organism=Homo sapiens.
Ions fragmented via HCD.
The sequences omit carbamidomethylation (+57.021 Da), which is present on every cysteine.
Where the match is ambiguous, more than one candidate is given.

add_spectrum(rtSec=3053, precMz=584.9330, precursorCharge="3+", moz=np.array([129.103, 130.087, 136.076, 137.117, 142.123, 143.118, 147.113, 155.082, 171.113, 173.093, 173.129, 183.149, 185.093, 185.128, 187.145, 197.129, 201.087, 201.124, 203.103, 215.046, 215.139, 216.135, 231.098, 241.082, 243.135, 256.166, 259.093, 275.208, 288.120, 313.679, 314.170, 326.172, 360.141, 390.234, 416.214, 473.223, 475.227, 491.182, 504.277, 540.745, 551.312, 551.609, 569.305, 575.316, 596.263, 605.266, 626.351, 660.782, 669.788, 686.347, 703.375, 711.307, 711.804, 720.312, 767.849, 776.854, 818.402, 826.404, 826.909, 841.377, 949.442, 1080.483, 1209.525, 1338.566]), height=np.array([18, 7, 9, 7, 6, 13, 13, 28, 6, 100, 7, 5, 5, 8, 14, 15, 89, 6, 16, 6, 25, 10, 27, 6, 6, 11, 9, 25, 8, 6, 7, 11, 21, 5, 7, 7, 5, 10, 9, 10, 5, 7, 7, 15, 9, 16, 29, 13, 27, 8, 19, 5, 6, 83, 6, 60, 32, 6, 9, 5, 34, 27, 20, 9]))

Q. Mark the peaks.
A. [(147.113, "y1"), (275.208, "y2"), (390.234, "y3"), (504.277, "y4"), (575.316, "y5"), (703.375, "y6"), (818.402, "y7"), (949.442, "y8"), (475.227, "y8 2+"), (1080.483, "y9"), (540.745, "y9 2+"), (1209.525, "y10"), (605.266, "y10 2+"), (1338.566, "y11"), (669.788, "y11 2+"), (720.312, "y12 2+"), (776.854, "y13 2+"), (841.377, "y14 2+"), (201.087, "b2"), (314.170, "b3"), (129.103, "y1-H2O"), (130.087, "y1-NH3"), (686.347, "y6-NH3"), (596.263, "y10-H2O 2+"), (660.782, "y11-H2O 2+"), (711.307, "y12-H2O 2+"), (711.804, "y12-NH3 2+"), (767.849, "y13-H2O 2+"), (173.093, "a2"), (187.145, "internal-IT-CO"), (197.129, "internal-IT-H2O"), (203.103, "internal-TE-CO"), (215.139, "internal-IT"), (231.098, "internal-TE"), (241.082, "internal-EE-H2O"), (243.135, "internal-EI"), (259.093, "internal-EE"), (360.141, "internal-TEE"), (473.223, "internal-EITE"), (491.182, "internal-TEEM")]

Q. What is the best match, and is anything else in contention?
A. AEITEEMMDQANDKK
Posterior probability: 99%

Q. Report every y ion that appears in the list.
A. y1, y2, y3, y4, y5, y6, y7, y8, y9, y10, y11, y12, y13 and y14.

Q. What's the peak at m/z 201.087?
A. The peak at m/z 201.087 is assigned to b2, which represents the first 2 residues (AE), charge 1+.

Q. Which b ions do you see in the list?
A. b2 and b3.

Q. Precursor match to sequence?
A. By calculation the m/z is 584.9308, which means an error of +3.7 ppm.